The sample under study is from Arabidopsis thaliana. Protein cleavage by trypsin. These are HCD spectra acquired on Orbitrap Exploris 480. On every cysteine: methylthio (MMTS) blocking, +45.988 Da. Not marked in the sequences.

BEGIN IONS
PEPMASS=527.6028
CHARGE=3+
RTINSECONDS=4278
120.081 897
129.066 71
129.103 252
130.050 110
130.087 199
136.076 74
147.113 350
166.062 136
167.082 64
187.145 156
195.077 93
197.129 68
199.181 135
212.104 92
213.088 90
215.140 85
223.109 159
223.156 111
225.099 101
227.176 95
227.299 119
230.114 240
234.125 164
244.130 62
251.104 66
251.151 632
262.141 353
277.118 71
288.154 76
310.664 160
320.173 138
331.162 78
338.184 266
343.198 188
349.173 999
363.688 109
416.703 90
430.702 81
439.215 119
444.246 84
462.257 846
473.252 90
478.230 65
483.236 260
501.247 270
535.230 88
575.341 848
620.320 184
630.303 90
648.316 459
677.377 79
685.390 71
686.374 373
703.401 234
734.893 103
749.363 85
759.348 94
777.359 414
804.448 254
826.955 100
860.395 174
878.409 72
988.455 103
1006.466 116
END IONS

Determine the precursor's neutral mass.
1579.787 Da; that is (m/z − 1.00728) times 3.

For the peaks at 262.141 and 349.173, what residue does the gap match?
The interval measures 87.032 and matches serine (S), residue mass 87.032.

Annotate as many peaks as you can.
{"120.081": "Imm-F", "129.103": "y1-H2O", "130.087": "y1-NH3", "136.076": "Imm-Y", "147.113": "y1", "199.181": "internal-LL-CO", "212.104": "internal-TQ-H2O", "223.109": "internal-SY-CO", "223.156": "a2", "225.099": "internal-HS", "227.176": "internal-LL", "230.114": "internal-TQ", "244.130": "y2-H2O", "251.104": "internal-SY", "251.151": "b2", "262.141": "y2", "277.118": "internal-FE", "320.173": "b3-H2O", "331.162": "y3-H2O", "338.184": "b3", "343.198": "y6-H2O++", "349.173": "y3", "430.702": "b7-H2O++", "444.246": "y4-H2O", "462.257": "y4", "473.252": "a4", "483.236": "b4-H2O", "501.247": "b4", "535.230": "internal-HSYF", "575.341": "y5", "620.320": "a5", "630.303": "b5-H2O", "648.316": "b5", "685.390": "y6-H2O", "686.374": "y6-NH3", "703.401": "y6", "749.363": "a6", "759.348": "b6-H2O", "777.359": "b6", "804.448": "y7", "860.395": "b7-H2O", "878.409": "b7", "988.455": "b8-H2O", "1006.466": "b8"}

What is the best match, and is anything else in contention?
LHSYFETQLLSDK
How sure: 0.99

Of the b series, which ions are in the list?
b2, b3, b4, b5, b6, b7 and b8.

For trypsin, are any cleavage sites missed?
No site was missed.